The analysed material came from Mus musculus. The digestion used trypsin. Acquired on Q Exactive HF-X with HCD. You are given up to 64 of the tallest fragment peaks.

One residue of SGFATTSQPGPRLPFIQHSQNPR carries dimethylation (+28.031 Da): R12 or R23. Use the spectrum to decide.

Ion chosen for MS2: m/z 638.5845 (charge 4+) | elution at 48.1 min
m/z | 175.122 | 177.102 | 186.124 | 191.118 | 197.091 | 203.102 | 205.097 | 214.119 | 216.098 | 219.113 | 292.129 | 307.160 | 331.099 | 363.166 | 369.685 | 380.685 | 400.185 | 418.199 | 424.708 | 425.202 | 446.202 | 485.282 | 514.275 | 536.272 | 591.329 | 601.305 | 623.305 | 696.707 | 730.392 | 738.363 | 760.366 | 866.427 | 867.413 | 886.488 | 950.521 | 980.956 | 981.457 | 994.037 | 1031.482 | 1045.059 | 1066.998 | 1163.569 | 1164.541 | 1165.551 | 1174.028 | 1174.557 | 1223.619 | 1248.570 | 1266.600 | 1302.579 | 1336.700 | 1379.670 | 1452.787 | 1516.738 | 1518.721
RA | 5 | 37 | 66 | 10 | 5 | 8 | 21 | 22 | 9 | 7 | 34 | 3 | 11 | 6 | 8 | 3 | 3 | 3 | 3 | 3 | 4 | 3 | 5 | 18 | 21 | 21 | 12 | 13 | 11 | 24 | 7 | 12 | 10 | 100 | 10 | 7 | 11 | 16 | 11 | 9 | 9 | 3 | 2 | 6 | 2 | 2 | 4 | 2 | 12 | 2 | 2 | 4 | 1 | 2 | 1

Ion(s) y5 at 601.305, y6 at 738.363 and y7 at 866.427: match for R12, no match for R23. The site is R12: SGFATTSQPGPR(me2)LPFIQHSQNPR.

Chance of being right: 0.85
Fragment annotation: {"175.122": "y1", "514.275": "y4", "601.305": "y5", "738.363": "y6", "369.685": "y6²⁺", "866.427": "y7", "1223.619": "y10", "1336.700": "y11", "886.488": "y15²⁺", "591.329": "y15³⁺", "950.521": "y16²⁺", "994.037": "y17²⁺", "696.707": "y18³⁺", "730.392": "y19³⁺", "292.129": "b3", "363.166": "b4", "1031.482": "b11", "424.708": "y7-H2O²⁺", "425.202": "y7-NH3²⁺", "446.202": "b5-H2O", "177.102": "GF-CO internal", "191.118": "FA-CO internal", "203.102": "TT internal", "205.097": "GF internal", "216.098": "SQ internal", "219.113": "FA internal"}